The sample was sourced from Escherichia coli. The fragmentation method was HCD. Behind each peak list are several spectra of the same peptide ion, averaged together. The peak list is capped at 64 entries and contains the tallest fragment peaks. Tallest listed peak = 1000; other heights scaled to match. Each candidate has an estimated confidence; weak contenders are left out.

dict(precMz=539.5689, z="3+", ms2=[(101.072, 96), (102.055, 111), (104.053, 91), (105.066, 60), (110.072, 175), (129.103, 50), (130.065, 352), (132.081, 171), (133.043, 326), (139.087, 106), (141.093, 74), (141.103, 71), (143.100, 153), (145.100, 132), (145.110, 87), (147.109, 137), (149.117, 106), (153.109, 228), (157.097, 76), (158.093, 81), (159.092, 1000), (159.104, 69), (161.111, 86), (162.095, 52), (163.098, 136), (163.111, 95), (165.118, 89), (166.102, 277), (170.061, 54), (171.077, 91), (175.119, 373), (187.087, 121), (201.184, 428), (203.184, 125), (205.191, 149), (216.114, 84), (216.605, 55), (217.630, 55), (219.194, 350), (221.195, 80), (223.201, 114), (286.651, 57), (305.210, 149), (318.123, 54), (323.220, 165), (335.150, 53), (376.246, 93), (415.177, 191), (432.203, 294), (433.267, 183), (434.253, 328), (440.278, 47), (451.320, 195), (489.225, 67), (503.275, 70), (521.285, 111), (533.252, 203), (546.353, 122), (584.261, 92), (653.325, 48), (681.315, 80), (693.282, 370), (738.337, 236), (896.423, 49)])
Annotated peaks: 175.119 = y1, 335.150 = y2, 432.203 = y3, 216.605 = y3++, 533.252 = y4, 693.282 = y5, 434.253 = b1, 521.285 = b2, 681.315 = b3, 738.337 = b4, 158.093 = y1-NH3, 318.123 = y2-NH3, 415.177 = y3-NH3, 503.275 = b2-H2O, 653.325 = a3, 102.055 = immonium E, 133.043 = immonium C(cam), 159.092 = immonium W, 305.210 = intact tag
Likeliest peptide: [iTRAQ8plex]-ESC[Carbamidomethyl]GWC[Carbamidomethyl]TPC[Carbamidomethyl]R [99%]
Molecular formula: C58[13C]7H101N20[15N]O21S3; Calculated monoisotopic mass: 1615.6848 Da; Bond coverage: 9 of 9; Order taken from the database: none